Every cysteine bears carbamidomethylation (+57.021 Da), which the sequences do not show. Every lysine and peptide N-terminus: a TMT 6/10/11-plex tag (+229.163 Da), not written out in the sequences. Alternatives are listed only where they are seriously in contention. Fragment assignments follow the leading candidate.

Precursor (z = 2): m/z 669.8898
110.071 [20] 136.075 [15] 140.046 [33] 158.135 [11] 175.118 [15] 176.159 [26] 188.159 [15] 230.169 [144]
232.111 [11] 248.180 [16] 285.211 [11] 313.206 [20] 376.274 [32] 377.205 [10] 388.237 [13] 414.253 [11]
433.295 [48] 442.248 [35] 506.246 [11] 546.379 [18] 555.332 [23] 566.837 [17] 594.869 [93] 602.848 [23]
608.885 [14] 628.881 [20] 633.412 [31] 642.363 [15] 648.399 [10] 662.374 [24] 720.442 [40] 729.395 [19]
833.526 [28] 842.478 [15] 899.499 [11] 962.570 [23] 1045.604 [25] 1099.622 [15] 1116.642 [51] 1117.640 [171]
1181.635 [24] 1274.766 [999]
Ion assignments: {"230.17": "cleaved tag", "433.30": "y2", "720.44": "y5", "442.25": "b2-CH4SO", "376.27": "y1", "633.41": "y4", "833.53": "y6", "962.57": "y7", "555.33": "b3-CH4SO", "729.40": "b5-CH4SO", "546.38": "y3", "842.48": "b6-CH4SO", "642.36": "b4-CH4SO", "899.50": "b7-CH4SO", "506.25": "b2", "377.21": "b1"}
Peptide candidates:
  M(+15.99)ELSSLGK, strong, 90%
Molecular formula: C52[13C]8H105N11[15N]2O18S
Calculated mass: 1337.7630 Da
Mass error: +1.5 ppm
Share of listed intensity explained: 23%
Cleavages seen: 7 of 7
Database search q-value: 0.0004
Measured neutral mass: 1337.765 Da

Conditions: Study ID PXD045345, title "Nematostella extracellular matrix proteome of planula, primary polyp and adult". Sample species: Nematostella vectensis. The sample: material: decellularized mesoglea (extracellular matrix). The protease here was trypsin. The mass spectrometer was Q Exactive.